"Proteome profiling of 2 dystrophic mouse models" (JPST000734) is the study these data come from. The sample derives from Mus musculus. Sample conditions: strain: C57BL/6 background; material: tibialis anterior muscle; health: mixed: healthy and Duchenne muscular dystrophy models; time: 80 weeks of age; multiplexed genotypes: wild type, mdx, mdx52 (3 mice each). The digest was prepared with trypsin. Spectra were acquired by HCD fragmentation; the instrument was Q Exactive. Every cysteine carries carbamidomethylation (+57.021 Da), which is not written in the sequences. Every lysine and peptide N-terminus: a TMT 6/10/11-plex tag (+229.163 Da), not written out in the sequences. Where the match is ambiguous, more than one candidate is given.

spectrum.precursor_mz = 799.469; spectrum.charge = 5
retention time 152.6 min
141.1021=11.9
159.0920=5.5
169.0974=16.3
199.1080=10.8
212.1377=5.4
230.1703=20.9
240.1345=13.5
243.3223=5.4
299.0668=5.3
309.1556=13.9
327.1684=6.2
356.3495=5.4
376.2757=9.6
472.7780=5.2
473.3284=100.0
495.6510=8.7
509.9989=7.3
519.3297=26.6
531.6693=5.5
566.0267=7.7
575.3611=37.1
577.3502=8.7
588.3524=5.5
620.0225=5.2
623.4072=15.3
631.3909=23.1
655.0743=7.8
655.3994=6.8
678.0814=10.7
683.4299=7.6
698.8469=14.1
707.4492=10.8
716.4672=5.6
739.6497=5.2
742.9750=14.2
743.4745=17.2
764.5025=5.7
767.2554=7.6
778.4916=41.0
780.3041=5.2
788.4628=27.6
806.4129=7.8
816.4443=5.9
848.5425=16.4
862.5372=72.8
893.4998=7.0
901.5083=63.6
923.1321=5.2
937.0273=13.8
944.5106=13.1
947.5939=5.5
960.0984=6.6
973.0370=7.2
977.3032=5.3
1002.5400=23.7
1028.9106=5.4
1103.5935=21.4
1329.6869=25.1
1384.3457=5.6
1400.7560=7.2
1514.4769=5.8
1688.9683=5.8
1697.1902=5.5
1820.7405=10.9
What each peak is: 141.1021 internal-PA-28; 169.0974 internal-PA; 230.1703 tag ion; 240.1345 internal-PAA; 327.1684 internal-PAAS; 376.2757 y(1); 473.3284 y(2); 495.6510 b(8)^3+; 519.3297 b(9)^3+; 575.3611 b(11)^3+; 588.3524 y(3); 623.4072 b(5)^2+; 631.3909 b(13)^3+; 655.0743 b(14)^3+; 655.3994 b(14)^3+ M+1; 683.4299 internal-PLKD; 707.4492 b(7)^2+; 716.4672 b(2); 742.9750 b(8)^2+; 743.4745 b(8)^2+ M+1; 778.4916 b(9)^2+; 788.4628 y(10)^2+; 862.5372 b(11)^2+; 893.4998 y(6); 901.5083 y(12)^2+; 937.0273 y(13)^2+
Putative peptide: KETAKPAAAPAPAASAAPEPLKDSAFDPK
Match confidence: high, 99%
Modified residues: only the fixed ones
Molecular formula: C167[13C]20H303N38[15N]5O51
Calculated mass: 3992.2961 Da
Explained intensity: 64%
Backbone bonds with an ion: 15 of 28
Protein match: Myosin, light polypeptide 4 (Myl4, D6RFU4)
Species: Mus musculus
Measured neutral mass: 3992.309 Da
Residues whose order the peaks leave open: K1-E2, T3-K5, P6-A7, P10-A11, P12-A13, S15-A16, P18-E19, P20-D23, S24-F26